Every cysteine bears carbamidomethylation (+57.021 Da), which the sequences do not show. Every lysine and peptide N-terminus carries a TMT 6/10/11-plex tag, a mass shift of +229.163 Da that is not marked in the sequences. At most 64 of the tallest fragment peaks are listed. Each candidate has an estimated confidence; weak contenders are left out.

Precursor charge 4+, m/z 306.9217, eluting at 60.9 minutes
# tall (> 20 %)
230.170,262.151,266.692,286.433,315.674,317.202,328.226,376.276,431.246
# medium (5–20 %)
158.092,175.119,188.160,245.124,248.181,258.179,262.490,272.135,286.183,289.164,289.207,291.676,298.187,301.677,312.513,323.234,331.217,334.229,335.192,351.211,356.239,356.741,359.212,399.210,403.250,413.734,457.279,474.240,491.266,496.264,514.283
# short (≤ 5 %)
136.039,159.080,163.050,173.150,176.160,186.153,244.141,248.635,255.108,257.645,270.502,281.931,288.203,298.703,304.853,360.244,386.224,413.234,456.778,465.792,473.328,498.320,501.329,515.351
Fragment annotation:
ion	m/z
y1-17	158.09
y1	175.12
tag ion	230.17
y2-18	244.14
y2-17	245.12
y4^2	248.64
y2	262.15
y5-18^2	289.16
b3^2	315.67
a1	331.22
b1	359.21
y3	399.21
b5^2	413.73
b2	474.24
y4	496.26
Best match: EDRVPHSR (0.99)
Calculated mass: 1223.6574 Da; Residues the ladder does not order: none

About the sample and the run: Species: Homo sapiens. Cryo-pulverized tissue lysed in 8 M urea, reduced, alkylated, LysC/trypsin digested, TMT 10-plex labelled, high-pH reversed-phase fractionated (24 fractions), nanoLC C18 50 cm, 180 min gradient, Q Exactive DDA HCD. The sample: material: lung tissue; clinical group: never-smoker lung adenocarcinoma without EGFR or ALK alteration; extract: tryptic peptides, high-pH reversed-phase fraction, global proteome; fraction: 8. The protease here was trypsin. Instrument used: Q Exactive. Fragmentation used: HCD.